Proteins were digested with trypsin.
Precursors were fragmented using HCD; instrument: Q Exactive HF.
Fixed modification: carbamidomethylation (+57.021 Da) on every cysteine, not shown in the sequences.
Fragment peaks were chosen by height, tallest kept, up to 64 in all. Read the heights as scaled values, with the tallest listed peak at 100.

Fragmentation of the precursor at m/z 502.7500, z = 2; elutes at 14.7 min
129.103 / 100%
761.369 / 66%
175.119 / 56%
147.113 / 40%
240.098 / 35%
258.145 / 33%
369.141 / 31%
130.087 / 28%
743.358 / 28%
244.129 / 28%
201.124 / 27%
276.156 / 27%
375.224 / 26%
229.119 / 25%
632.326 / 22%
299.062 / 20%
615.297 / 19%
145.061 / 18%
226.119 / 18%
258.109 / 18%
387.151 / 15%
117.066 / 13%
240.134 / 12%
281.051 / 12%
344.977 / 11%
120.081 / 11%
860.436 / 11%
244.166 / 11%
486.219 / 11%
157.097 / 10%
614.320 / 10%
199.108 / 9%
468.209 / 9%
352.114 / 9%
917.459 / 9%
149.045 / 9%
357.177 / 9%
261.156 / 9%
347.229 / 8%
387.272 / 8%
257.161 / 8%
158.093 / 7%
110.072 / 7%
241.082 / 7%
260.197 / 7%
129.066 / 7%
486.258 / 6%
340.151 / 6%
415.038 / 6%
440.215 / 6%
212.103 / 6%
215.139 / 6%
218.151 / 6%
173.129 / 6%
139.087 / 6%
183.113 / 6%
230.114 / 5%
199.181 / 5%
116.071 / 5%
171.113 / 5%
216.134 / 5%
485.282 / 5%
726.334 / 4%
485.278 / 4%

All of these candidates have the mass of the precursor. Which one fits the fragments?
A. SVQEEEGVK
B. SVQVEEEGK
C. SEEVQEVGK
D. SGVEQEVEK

Choice D, SGVEQEVEK.

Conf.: 0.99
Fragment matches:
129.10: y1-H2O+
761.37: y6+
147.11: y1+
240.10: internal EQ-H2O
258.15: y2-H2O+
369.14: internal EQE-H2O
130.09: y1-NH3+
743.36: y6-H2O+
244.13: b3+
201.12: internal VE-CO
276.16: y2+
375.22: y3+
229.12: internal VE
632.33: y5+
615.30: y5-NH3+
145.06: b2+
226.12: b3-H2O+
258.11: internal EQ
387.15: internal EQE
117.07: a2+
860.44: y7+
486.22: internal VEQE
157.10: internal GV
614.32: y5-H2O+
917.46: y8+
357.18: internal VEQ
486.26: y4-H2O+
230.11: internal EQ-CO
216.13: a3+